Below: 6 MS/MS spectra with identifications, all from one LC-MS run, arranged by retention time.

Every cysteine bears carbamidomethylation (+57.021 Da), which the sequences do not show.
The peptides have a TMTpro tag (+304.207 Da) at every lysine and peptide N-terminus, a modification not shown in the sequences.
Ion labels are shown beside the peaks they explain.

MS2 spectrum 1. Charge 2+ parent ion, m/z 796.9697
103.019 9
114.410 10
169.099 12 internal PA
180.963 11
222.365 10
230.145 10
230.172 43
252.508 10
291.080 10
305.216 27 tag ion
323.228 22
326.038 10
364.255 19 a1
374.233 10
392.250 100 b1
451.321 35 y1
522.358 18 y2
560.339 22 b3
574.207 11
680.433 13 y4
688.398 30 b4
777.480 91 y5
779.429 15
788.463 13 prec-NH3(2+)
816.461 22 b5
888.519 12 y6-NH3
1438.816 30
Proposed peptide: SPAQQPGTAK
Match confidence: confident, 99%

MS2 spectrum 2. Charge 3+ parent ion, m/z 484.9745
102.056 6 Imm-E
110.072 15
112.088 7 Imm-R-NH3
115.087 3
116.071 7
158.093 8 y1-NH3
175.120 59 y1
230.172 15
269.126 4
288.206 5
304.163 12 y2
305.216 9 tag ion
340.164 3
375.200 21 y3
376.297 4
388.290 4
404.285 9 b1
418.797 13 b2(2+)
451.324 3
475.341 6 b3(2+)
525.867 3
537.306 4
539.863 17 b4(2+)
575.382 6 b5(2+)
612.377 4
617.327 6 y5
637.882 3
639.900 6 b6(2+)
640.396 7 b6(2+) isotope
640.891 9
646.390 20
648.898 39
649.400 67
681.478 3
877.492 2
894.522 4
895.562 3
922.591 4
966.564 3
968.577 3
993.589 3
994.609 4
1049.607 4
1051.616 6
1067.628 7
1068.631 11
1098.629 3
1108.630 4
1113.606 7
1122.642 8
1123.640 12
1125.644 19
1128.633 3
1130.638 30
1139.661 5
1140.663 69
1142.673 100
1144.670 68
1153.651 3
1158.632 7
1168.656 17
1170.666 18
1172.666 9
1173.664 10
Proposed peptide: VKLEAER
Match confidence: confident, 99%

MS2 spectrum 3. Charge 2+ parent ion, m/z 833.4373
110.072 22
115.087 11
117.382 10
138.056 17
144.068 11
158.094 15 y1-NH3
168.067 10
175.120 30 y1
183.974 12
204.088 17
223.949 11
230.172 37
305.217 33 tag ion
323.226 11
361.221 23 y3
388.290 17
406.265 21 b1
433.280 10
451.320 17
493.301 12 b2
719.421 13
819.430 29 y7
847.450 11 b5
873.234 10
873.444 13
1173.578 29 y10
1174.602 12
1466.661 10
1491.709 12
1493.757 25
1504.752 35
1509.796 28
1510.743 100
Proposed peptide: TSPQELSEEVSR
Match confidence: fairly confident, 90%

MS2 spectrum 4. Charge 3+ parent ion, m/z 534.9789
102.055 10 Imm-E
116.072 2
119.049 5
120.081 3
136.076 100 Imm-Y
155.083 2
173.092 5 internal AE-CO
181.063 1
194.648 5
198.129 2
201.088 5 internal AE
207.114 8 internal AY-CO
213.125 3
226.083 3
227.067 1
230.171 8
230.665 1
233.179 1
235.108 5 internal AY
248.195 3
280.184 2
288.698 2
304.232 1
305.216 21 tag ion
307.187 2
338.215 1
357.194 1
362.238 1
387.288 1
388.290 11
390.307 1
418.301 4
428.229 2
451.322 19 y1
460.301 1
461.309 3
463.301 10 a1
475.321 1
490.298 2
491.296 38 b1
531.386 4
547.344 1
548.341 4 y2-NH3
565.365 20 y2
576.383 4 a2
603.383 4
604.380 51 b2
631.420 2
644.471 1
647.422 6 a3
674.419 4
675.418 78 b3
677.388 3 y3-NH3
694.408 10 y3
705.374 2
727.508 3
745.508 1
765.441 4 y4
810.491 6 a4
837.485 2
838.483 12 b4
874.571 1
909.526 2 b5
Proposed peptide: WLAYAENK
Match confidence: confident, 99%

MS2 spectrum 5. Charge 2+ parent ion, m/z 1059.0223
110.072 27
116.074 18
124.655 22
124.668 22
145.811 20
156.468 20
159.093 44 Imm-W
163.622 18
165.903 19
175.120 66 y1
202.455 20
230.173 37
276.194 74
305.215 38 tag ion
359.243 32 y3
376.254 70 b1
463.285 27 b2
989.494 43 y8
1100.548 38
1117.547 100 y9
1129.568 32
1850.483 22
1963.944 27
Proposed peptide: ASYASTDQPSWMELAR
Match confidence: fairly confident, 90%

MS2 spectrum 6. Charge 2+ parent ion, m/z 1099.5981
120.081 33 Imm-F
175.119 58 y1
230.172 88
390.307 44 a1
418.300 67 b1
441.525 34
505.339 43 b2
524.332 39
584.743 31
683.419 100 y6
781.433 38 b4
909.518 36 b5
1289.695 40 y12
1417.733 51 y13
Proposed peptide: LSFEQGSSEFVPVVVNR
Match confidence: fairly confident, 90%

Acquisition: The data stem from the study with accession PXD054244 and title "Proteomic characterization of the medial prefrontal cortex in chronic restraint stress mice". The sample derives from Mus musculus. The sample: material: medial prefrontal cortex. Proteins were proteolysed with trypsin. Spectra from Orbitrap Fusion Lumos.